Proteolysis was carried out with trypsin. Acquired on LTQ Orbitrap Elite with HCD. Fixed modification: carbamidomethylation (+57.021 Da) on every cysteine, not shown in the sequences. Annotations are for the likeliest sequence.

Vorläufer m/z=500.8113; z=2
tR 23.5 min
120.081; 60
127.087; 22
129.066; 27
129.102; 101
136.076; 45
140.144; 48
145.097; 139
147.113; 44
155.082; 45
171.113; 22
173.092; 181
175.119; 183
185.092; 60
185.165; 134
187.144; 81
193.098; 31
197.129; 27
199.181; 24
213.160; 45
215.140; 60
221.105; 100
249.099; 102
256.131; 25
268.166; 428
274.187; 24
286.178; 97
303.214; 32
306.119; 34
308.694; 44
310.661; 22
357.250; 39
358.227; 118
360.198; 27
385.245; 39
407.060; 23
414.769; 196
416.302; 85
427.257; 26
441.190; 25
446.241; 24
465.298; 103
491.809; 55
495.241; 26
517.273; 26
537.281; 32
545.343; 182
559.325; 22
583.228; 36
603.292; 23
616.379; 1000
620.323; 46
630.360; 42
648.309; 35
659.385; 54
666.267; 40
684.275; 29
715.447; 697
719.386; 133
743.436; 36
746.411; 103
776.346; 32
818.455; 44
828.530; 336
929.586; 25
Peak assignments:
- y1 +R, 175.119
- y2 +K, 303.214
- y3 +L, 416.302
- y4 +E, 545.343
- y5 +A, 616.379
- y5(2+), 308.694
- y6 +V, 715.447
- y6(2+), 358.227
- y7 +L, 828.530
- y7(2+), 414.769
- y8 +T, 929.586
- y8(2+), 465.298
- b2 +AT, 173.092
- b3 +L, 286.178
- b4 +V, 385.245
- b2-H2O, 155.082
- b3-H2O, 268.166
- a2, 145.097
- a4, 357.250
- prec-H2O(2+), 491.809
- internal VA, 171.113
- internal LV-CO, 185.165
- internal TL-CO, 187.144
- internal TL-H2O, 197.129
- internal LV, 213.160
- internal TL, 215.140
Proposed sequence: ATLVAELKR [99%]
Elemental formula: C44H81N13O13; Theoretical neutral mass: 999.6077 Da; Mass error: +0.4 ppm; Explained intensity: 73%; Bonds covered: 8 of 8; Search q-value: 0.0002